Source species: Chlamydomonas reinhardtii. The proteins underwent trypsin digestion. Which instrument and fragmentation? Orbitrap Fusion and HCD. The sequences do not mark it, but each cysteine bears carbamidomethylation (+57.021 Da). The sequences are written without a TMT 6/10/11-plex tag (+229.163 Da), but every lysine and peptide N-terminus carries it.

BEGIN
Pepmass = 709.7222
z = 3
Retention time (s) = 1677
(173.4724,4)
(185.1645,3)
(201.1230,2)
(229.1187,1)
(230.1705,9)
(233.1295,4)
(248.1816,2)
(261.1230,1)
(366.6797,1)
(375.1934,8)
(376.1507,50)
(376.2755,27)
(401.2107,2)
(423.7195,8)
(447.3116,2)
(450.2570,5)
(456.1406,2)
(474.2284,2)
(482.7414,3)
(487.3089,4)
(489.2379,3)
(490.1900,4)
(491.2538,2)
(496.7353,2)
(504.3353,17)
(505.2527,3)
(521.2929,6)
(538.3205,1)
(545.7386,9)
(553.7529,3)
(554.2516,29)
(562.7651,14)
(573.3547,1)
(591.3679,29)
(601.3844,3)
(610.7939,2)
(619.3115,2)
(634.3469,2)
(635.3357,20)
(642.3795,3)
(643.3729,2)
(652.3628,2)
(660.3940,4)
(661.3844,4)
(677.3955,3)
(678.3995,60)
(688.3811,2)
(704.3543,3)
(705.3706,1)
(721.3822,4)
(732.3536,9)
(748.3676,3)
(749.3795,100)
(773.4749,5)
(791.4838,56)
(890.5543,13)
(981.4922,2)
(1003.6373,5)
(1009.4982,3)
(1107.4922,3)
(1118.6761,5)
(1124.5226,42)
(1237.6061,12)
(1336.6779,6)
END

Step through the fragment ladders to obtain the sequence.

The precursor at m/z 709.7222, charge 3+, has a neutral mass of 2126.145 Da.

y ladder, starting at 19.018 for water plus a proton, read from the C-terminus:
y1 376.2755: +357.2577 = K(+229.16)
y2 504.3353: +128.0598 = Q
y3 591.3679: +87.0326 = S
y4 678.3995: +87.0316 = S
y5 791.4838: +113.0843 = L/I
y6 890.5543: +99.0705 = V
y7 1003.6373: +113.0830 = L/I
From the end of the y ladder to the whole peptide (MH+): 1123.51 = an unassigned stretch

In the b series, reading runs from the N-terminus and begins at a proton (1.007):
b2 450.2570: +449.2497 = a gap (could be G + Y, after taking off the terminal +229.16, in either order)
b3 521.2929: +71.0359 = A
b4 635.3357: +114.0428 = N
b5 749.3795: +114.0438 = N
b7 1009.4982: +260.1187 = a gap (could be L/I + M(+15.99), or P + Y, in either order)
b8 1124.5226: +115.0244 = D
b9 1237.6061: +113.0835 = L/I
b10 1336.6779: +99.0718 = V

So far the sequence reads <449.2497>ANN<260.1187>DLVLSSQK, with masses in place of the unread parts. Read L as L or I.

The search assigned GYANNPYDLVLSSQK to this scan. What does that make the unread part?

Gap 449.2497 -> [TMT6plex]-GY (449.248)
Gap 260.1187 -> PY (260.116)
The whole peptide comes to 2126.141 Da, against 2126.145 measured.

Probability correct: 99%
Identified fragments: 376.2755: y_1, 504.3353: y_2, 591.3679: y_3, 678.3995: y_4, 791.4838: y_5, 890.5543: y_6, 1003.6373: y_7, 450.2570: b_2, 521.2929: b_3, 635.3357: b_4, 749.3795: b_5, 1009.4982: b_7, 1124.5226: b_8, 1237.6061: b_9, 1336.6779: b_10, 487.3089: y_2-NH3, 573.3547: y_3-H2O, 660.3940: y_4-H2O, 773.4749: y_5-H2O, 732.3536: b_5-NH3, 1107.4922: b_8-NH3, 721.3822: a_5, 201.1230: internal LS, 229.1187: internal DL, 233.1295: internal PY-CO, 261.1230: internal PY, 376.1507: internal PYD, 489.2379: internal PYDL, 491.2538: internal YDLV, 230.1705: cleaved tag